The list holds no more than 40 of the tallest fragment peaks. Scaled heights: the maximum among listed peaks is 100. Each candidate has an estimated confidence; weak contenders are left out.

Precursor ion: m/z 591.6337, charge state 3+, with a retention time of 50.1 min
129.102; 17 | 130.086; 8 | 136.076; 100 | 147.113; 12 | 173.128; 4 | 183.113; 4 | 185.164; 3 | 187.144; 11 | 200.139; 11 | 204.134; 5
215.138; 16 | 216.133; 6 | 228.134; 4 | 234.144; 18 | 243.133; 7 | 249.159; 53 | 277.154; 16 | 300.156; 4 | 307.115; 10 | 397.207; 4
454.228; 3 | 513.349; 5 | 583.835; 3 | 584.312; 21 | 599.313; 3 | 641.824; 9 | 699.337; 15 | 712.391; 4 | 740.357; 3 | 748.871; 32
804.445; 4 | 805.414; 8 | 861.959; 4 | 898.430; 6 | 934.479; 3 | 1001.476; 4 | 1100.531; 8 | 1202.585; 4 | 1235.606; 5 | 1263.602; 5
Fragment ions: 147.113 is y1 | 234.144 is y2 | 397.207 is y3 | 454.228 is y4 | 898.430 is y8 | 584.312 is y10^2+ | 641.824 is y11^2+ | 699.337 is y12^2+ | 748.871 is y13^2+ | 805.414 is y14^2+ | 277.154 is b2 | 129.102 is y1-H2O | 130.086 is y1-NH3 | 216.133 is y2-H2O | 740.357 is y13-NH3^2+ | 249.159 is a2 | 136.076 is imm. Y
Interpretation: YLVDDLRPEFAGYSK 99%
Modified residues: none
Cleavages seen: 10 of 14
Source protein: Small ribosomal subunit protein RACK1 (ASC1, P38011)
Organism: Saccharomyces cerevisiae
Measured neutral mass: 1771.879 Da
Termini: one end was not made by the enzyme

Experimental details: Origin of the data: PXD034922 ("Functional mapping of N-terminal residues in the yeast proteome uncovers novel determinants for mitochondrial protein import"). The sample was prepared from Saccharomyces cerevisiae. Recorded for this sample: strain: BY4741; material: cells; genotype: ARD1-protein A tagged; treatment: bait Ard1p (NatA); extract: IgG affinity purification of translating ribosomes (sel-TRAP). Digestion of the proteins employed trypsin. For these measurements the instrument was Q Exactive and fragmentation was done by HCD.